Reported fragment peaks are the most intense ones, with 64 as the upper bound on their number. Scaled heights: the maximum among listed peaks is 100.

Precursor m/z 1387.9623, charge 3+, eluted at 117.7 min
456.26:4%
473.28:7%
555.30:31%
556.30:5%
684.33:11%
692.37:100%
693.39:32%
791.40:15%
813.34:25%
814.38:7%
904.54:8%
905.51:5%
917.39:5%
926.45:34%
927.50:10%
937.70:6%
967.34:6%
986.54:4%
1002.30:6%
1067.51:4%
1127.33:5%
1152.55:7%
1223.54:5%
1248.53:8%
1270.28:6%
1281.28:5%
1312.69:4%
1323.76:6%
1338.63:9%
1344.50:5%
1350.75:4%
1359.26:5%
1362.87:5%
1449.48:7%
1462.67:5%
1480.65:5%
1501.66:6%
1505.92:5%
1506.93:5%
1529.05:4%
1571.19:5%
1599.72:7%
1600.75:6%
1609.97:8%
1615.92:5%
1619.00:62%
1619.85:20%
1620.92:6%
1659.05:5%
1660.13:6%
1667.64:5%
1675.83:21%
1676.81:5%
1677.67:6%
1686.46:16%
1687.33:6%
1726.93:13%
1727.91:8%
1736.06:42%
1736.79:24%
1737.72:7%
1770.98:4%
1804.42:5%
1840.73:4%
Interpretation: (+304.21)-C(+47.98)VEELPEWNFDGSSTLQSEGSNSDMYLVPAAMFR
Conf.: weak
Alternatives: none found
Peaks accounted for: b1 (456.26); b2 (555.30); b2+i (556.30); b3 (684.33); y6 (692.37); y6+i (693.39); y7 (791.40); b4 (813.34); b4+i (814.38); y8 (904.54); y8+i (905.51); b5 (926.45); b5+i (927.50); y9 (1067.51); b20^2 (1281.28); b8 (1338.63); y27^2 (1505.92); b10 (1599.72); b10+i (1600.75); y29^2 (1619.00); b27^2 (1686.46); b28-H2O^2 (1726.93); b28^2 (1736.06); y32^2 (1804.42); b13-H2O (1840.73)

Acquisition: Source species: Homo sapiens. Retina punches were lysed in SDS/TEAB by bead beating and sonication, then S-Trap trypsin digested and TMTpro 16-plex labelled. The mixture was split into 20 online high-pH fractions, then run on low-pH 140-min RP LC on an Orbitrap Eclipse with SPS-MS3. Sample conditions: material: retina (macular punch inferior to fovea); mixed in multiplex: post-mortem interval 12 h and 18 h, 7 donors; fraction: high pH fraction 26% acetonitrile. Digestion protease: trypsin. Recorded with CID fragmentation (instrument: Orbitrap Eclipse). Fragment m/z values are accurate only to about 0.5.